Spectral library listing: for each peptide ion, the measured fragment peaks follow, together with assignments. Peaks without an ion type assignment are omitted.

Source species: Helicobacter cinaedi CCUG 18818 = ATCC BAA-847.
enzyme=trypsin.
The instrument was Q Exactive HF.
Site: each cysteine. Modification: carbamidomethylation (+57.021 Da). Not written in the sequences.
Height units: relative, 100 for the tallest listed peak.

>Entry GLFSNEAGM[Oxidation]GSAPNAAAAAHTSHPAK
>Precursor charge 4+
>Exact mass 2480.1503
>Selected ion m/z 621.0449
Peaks
(110.072 m/z, 23) imm H
(120.081 m/z, 100) imm F
(129.102 m/z, 36) y1-H2O
(130.086 m/z, 13) y1-NH3
(143.118 m/z, 67) a2
(147.113 m/z, 24) y1
(171.113 m/z, 21) b2
(202.082 m/z, 10) int(SN)
(212.102 m/z, 25) int(PN)
(218.149 m/z, 13) y2
(283.141 m/z, 33) int(APN)
(315.202 m/z, 51) y3
(318.181 m/z, 10) b3
(425.216 m/z, 11) int(PNAAA)
(448.567 m/z, 15) y14+++
(501.258 m/z, 16) y16+++
(539.288 m/z, 12) y5
(566.796 m/z, 14) y12++
(567.293 m/z, 15) y12++ M+1
(623.817 m/z, 12) y13++
(640.341 m/z, 15) y6
(663.336 m/z, 11) y14-H2O++
(672.344 m/z, 73) y14++
(707.870 m/z, 15) y15++
(770.888 m/z, 9) y17-H2O++
(777.398 m/z, 26) y7
(779.889 m/z, 12) y17++
(780.390 m/z, 13) y17++ M+1
(848.434 m/z, 20) y8
(919.477 m/z, 22) y9
(990.512 m/z, 28) y10
(1061.556 m/z, 16) y11
(1343.694 m/z, 16) y14
//
Assignment confidence: 0.99

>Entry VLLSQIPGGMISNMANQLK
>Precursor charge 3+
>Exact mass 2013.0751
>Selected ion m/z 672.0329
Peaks
(101.071 m/z, 18) imm Q
(104.053 m/z, 22) imm M
(129.102 m/z, 18) y1-H2O
(130.086 m/z, 10) y1-NH3
(147.113 m/z, 18) y1
(155.081 m/z, 9) int(PG)
(185.165 m/z, 49) a2
(201.123 m/z, 9) int(LS)
(202.082 m/z, 15) int(SN)
(212.103 m/z, 31) int(PGG)
(213.160 m/z, 62) b2
(216.098 m/z, 35) int(SQ)
(243.109 m/z, 14) int(NQ)
(260.197 m/z, 15) y2
(311.171 m/z, 20) int(LSQ-H2O)
(314.146 m/z, 12) int(ANQ)
(326.244 m/z, 22) b3
(329.182 m/z, 25) int(LSQ)
(343.143 m/z, 36) int(PGGM)
(370.245 m/z, 8) y3-H2O
(371.230 m/z, 13) y3-NH3
(388.255 m/z, 13) y3
(413.276 m/z, 9) b4
(442.266 m/z, 16) int(LLSQ)
(456.229 m/z, 24) int(PGGMI)
(485.268 m/z, 11) y4-NH3
(502.296 m/z, 31) y4
(523.324 m/z, 15) b5-H2O
(524.313 m/z, 11) b5-NH3
(541.335 m/z, 34) b5
(543.256 m/z, 14) int(PGGMIS)
(573.335 m/z, 71) y5
(636.408 m/z, 9) b6-H2O
(637.393 m/z, 11) b6-NH3
(654.419 m/z, 39) b6
(680.838 m/z, 17) y13++
(704.373 m/z, 45) y6
(801.388 m/z, 9) y7-NH3
(818.418 m/z, 36) y7
(865.506 m/z, 19) b9
(888.424 m/z, 21) y8-NH3
(905.451 m/z, 100) y8
(996.553 m/z, 14) b10
(1263.609 m/z, 9) y12
(1264.609 m/z, 10) y12 M+1
(1343.647 m/z, 8) y13-NH3
(1360.672 m/z, 12) y13
(1361.665 m/z, 14) y13 M+1
//
Assignment confidence: 0.99

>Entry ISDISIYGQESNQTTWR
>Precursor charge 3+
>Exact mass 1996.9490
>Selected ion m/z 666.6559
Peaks
(101.071 m/z, 12) imm Q
(102.055 m/z, 15) imm E
(136.076 m/z, 100) imm Y
(159.091 m/z, 24) imm W
(173.128 m/z, 34) a2
(175.119 m/z, 69) y1
(183.112 m/z, 14) b2-H2O
(186.086 m/z, 21) int(GQ)
(201.123 m/z, 46) b2
(298.139 m/z, 19) b3-H2O
(316.151 m/z, 46) b3
(349.150 m/z, 12) int(YGQ)
(361.196 m/z, 20) y2
(462.246 m/z, 42) y3
(498.253 m/z, 34) b5-H2O
(516.270 m/z, 14) b5
(563.295 m/z, 38) y4
(691.349 m/z, 30) y5
(805.389 m/z, 30) y6
(875.402 m/z, 13) y7-NH3
(892.430 m/z, 77) y7
(1003.472 m/z, 17) y8-H2O
(1004.432 m/z, 15) y8-NH3
(1021.470 m/z, 47) y8
(1206.543 m/z, 21) y10
//
Assignment confidence: 0.99